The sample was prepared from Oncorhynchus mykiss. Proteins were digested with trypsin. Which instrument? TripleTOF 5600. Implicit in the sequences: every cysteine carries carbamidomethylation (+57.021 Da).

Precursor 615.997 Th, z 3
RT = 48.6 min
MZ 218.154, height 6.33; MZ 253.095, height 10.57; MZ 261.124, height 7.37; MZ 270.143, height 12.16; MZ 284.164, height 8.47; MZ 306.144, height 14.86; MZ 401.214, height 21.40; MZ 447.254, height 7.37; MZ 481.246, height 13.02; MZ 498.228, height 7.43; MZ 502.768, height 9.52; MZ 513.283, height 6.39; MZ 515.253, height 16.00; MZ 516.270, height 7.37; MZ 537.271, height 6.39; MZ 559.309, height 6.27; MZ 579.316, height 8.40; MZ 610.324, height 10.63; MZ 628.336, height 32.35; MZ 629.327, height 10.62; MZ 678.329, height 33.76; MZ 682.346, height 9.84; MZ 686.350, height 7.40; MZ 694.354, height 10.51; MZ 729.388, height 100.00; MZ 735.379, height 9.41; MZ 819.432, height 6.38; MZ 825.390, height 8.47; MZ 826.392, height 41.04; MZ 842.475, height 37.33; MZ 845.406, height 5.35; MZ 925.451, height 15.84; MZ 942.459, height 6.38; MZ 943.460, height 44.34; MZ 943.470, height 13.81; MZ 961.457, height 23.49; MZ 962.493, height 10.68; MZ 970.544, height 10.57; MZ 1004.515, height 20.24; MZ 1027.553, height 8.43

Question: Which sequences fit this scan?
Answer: {"DHKPVELGQITLNPER": "high"}

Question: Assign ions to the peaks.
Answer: [(253.095, "b2"), (401.214, "y3"), (498.228, "y4-NH3"), (502.768, "b9²⁺"), (515.253, "y4"), (559.309, "b10²⁺"), (610.324, "prec-NH3³⁺"), (628.336, "y5"), (729.388, "y6"), (819.432, "b7"), (842.475, "y7"), (970.544, "y8"), (1004.515, "b9"), (1027.553, "y9")]

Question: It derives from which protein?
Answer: Collagen type VI alpha 6 chain (A0A8C7NLH4), residues 1076 to 1091; number of other genes with the same peptide: 5.

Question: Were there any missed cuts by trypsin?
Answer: Missed cleavages: none.

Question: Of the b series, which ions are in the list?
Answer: b2, b7, b9 and b10.